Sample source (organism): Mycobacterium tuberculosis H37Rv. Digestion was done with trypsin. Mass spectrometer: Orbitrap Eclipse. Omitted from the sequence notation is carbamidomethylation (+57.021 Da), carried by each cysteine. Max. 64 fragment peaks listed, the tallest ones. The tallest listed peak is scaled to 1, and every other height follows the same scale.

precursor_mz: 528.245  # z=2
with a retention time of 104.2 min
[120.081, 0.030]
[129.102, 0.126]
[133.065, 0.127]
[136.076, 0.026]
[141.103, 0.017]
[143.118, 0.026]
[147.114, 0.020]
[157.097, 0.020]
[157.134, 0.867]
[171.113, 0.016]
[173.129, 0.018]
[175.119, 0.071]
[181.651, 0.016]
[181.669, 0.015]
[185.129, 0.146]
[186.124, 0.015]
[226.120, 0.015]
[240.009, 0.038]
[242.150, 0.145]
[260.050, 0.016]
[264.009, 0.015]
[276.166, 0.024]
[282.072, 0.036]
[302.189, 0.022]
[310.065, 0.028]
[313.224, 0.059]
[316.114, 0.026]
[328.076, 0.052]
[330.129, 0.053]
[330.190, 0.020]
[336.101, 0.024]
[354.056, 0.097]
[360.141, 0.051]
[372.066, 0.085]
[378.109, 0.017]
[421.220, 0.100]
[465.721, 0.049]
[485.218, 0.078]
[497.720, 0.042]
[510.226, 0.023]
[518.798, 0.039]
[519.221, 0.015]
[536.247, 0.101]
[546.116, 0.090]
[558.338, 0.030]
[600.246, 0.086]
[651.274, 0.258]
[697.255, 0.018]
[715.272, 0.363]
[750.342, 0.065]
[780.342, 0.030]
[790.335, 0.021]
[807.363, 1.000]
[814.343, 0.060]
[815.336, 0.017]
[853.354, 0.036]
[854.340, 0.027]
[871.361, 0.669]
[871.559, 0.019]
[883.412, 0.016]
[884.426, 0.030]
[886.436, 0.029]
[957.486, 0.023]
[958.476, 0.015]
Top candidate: AIGVDDYM[Oxidation]R
Estimated confidence: confident
Molecular formula: C44H70N12O16S; Monoisotopic mass: 1054.4753 Da; Intensity explained: 76%; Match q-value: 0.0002; From protein: Dihydrolipoyl dehydrogenase (lpdC, P9WHH9); Organism: Mycobacterium tuberculosis
Explained peaks: internal GV-CO (129.102), immonium Y (136.076), internal IG-CO (143.118), internal GV (157.097), a2 (157.134), internal IG (171.113), y1 (175.119), b2 (185.129), b3 (242.150), internal VDD (330.129), y3-CH4SO (421.220), y3 (485.218), y4-CH4SO (536.247), y4 (600.246), y5-CH4SO (651.274), y5-H2O (697.255), y5 (715.272), y6-CH4SO (750.342), y7-CH4SO (807.363), y6 (814.343), y7-H2O (853.354), y7-NH3 (854.340), y7 (871.361)